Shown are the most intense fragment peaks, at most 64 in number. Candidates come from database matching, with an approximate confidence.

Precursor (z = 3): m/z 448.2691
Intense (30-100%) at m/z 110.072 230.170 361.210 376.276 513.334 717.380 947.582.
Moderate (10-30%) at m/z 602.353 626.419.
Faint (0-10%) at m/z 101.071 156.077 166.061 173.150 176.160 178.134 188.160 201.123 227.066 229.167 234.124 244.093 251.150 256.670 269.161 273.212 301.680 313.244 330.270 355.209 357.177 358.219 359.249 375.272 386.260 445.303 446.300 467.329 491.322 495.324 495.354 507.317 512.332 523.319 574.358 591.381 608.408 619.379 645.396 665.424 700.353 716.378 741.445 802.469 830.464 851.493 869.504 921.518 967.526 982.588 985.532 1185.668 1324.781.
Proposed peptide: [TMT6plex]-MIQDLHK[TMT6plex] [high, 99%]
Mods: a TMT 6/10/11-plex tag on the N-terminus and a TMT 6/10/11-plex tag on K7; Formula: C54[13C]8H105N13[15N]2O15S; Calculated mass: 1341.7844 Da; Mass error: +0.8 ppm; Cleavages seen: 6 of 6; From protein: Ribosome-binding factor A (rbfA, P65966); Position in protein: 107-113; Organism: Staphylococcus aureus; Order not shown by the fragments: none
Fragment assignments: 376.276 y1, 513.334 y2, 626.419 y3, 741.445 y4, 869.504 y5, 982.588 y6, 361.210 b1, 602.353 b3, 717.380 b4, 830.464 b5, 967.526 b6, 359.249 y1-NH3, 495.324 y2-H2O, 608.408 y3-H2O, 851.493 y5-H2O, 700.353 b4-NH3, 446.300 a2, 574.358 a3, 802.469 a5, 244.093 QD internal, 251.150 LH internal, 357.177 IQD internal, 101.071 Q immonium, 110.072 H immonium, 230.170 intact tag

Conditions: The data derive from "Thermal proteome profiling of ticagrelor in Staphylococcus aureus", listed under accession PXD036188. Source species: Staphylococcus aureus. Sample details: tmt mix: ticagrelor doses and temperatures (2D thermal proteome profiling). Enzyme: trypsin. Data acquired on Q Exactive.